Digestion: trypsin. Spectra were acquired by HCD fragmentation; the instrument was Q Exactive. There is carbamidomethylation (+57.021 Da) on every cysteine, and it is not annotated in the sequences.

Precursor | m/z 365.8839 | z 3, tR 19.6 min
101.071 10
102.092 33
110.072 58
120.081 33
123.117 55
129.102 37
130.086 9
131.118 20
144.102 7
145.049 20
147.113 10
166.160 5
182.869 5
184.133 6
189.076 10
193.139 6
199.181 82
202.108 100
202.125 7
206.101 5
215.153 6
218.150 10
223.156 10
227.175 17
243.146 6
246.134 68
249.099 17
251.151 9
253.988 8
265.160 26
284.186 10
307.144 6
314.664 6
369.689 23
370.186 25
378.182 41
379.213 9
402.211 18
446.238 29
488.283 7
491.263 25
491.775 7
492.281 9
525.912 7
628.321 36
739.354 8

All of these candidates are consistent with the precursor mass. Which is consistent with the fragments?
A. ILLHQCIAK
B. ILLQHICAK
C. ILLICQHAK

Choose B, ILLQHICAK. Matches among the b and y ions: 6 for A, 9 for B and 4 for C.

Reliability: high, 99%
Peak identities:
- 199.18: a2
- 246.13: y4++
- 110.07: immonium H
- 378.18: y3
- 129.10: y1-H2O
- 628.32: y5
- 370.19: y6-NH3++
- 491.26: y4
- 227.18: b2
- 147.11: y1
- 218.15: y2
- 101.07: immonium Q
- 223.16: HI-CO internal
- 130.09: y1-NH3
- 251.15: HI internal
- 492.28: y8++ M+1
- 739.35: y6-NH3
- 491.78: y8++
- 314.66: y5++